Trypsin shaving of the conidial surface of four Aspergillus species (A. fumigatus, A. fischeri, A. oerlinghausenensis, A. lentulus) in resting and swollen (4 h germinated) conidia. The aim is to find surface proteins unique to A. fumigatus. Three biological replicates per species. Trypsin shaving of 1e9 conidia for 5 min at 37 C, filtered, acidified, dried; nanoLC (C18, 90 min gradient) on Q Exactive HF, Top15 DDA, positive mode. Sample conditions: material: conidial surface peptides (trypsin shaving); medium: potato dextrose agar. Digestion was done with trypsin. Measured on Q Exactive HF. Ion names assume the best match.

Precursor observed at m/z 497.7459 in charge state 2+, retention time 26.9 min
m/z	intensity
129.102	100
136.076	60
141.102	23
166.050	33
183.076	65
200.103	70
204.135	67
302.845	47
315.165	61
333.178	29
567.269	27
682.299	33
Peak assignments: y2 = 204.14, y3 = 333.18, y5 = 567.27, y6 = 682.30, b2 = 200.10, y1-H2O = 129.10, y3-H2O = 315.17, b2-NH3 = 183.08, immonium Y = 136.08
Shortlist:
#1 AQLDAYEGK [99%]
Mods: none; Calculated monoisotopic mass: 993.4767 Da; Matched intensity: 83%; Bonds covered: 5 of 8; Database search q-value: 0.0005